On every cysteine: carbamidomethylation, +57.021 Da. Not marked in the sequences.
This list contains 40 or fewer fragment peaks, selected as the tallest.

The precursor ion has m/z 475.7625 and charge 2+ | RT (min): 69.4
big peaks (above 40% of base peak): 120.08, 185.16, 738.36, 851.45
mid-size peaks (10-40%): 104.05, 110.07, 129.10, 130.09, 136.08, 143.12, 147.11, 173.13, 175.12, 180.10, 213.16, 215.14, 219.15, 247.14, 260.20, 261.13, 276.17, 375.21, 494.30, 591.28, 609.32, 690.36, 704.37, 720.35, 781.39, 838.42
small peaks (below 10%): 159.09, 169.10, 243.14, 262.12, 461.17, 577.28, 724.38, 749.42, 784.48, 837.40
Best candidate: VLEDSFLK (confidence 99%)
Mods: none
Calculated mass: 949.5120 Da
Error: -1.7 ppm
Bonds covered: 6 of 7
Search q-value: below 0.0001
Protein: Zinc fingers and homeoboxes protein 2 (Zhx2, G3IPD2)
Species: Cricetulus griseus
Neutral mass: 949.510 Da
Order taken from the database: S5-F6
Ion assignments: 738.36: y6; 185.16: a2; 851.45: y7; 120.08: imm F; 213.16: b2; 147.11: y1; 129.10: y1-H2O; 260.20: y2; 609.32: y5; 494.30: y4; 130.09: y1-NH3

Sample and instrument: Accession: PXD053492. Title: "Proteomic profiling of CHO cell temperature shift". Material from Cricetulus griseus was analysed. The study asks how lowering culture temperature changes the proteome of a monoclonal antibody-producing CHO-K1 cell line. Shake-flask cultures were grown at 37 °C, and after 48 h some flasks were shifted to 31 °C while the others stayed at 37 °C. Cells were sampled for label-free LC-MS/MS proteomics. Protease used: trypsin. MS2 spectra: HCD, acquired on Orbitrap Eclipse.